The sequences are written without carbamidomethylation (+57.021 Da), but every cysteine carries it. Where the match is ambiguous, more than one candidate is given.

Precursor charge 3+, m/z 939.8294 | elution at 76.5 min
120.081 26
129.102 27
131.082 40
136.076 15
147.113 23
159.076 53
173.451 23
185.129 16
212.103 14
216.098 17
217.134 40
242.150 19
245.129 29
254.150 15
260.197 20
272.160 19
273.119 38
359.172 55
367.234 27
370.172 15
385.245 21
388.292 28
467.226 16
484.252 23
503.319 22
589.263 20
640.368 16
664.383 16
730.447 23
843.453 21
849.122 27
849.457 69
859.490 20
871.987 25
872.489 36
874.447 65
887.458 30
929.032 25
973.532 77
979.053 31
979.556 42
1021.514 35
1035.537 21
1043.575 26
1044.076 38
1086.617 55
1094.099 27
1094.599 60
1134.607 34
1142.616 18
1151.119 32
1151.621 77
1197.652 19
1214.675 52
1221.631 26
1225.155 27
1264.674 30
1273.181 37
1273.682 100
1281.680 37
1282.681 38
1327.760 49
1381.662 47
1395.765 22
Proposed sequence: SANPFNTETLSTNILQINENIDKLK, firm
Modifications: none
Mass error: +3.8 ppm
Explained intensity: 65%
Backbone bonds with an ion: 18 of 24
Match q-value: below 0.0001
From protein: PHP/AAA ATPase domain-containing protein (SMUL_1512, A0AA86AND0)
Position in protein: 544-568
Organism: Sulfurospirillum multivorans
Observed mass: 2816.466 Da
Order not shown by the fragments: S1-A2, T9-L10, S11-I14, N20-I21
What each peak is:
120.081 26 immonium F
129.102 27 y1-H2O
131.082 40 a2
136.076 15 n/a
147.113 23 y1
159.076 53 b2
173.451 23 n/a
185.129 16 n/a
212.103 14 n/a
216.098 17 n/a
217.134 40 n/a
242.150 19 n/a
245.129 29 n/a
254.150 15 n/a
260.197 20 y2
272.160 19 n/a
273.119 38 b3
359.172 55 int(NPF)
367.234 27 n/a
370.172 15 b4
385.245 21 n/a
388.292 28 y3
467.226 16 n/a
484.252 23 n/a
503.319 22 y4
589.263 20 int(PFNTE)
640.368 16 n/a
664.383 16 y11^2
730.447 23 y6
843.453 21 n/a
849.122 27 y22^3
849.457 69 y22^3 13C
859.490 20 y7
871.987 25 y15^2
872.489 36 y15^2 13C
874.447 65 n/a
887.458 30 n/a
929.032 25 n/a
973.532 77 y8
979.053 31 y17^2
979.556 42 y17^2 13C
1021.514 35 n/a
1035.537 21 n/a
1043.575 26 y18^2
1044.076 38 y18^2 13C
1086.617 55 y9
1094.099 27 y19^2
1094.599 60 y19^2 13C
1134.607 34 n/a
1142.616 18 y20-NH3^2
1151.119 32 y20^2
1151.621 77 y20^2 13C
1197.652 19 y10-NH3
1214.675 52 y10
1221.631 26 n/a
1225.155 27 n/a
1264.674 30 y22-NH3^2
1273.181 37 y22^2
1273.682 100 y22^2 13C
1281.680 37 n/a
1282.681 38 n/a
1327.760 49 y11
1381.662 47 n/a
1395.765 22 n/a

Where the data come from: The study's record names Sulfurospirillum multivorans and Sulfurospirillum cavolei NBRC 109482. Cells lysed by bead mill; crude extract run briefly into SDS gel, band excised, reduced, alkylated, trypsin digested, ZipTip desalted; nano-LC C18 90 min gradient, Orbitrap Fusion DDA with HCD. Protein cleavage by trypsin. Instrument = Orbitrap Fusion; fragmentation = HCD.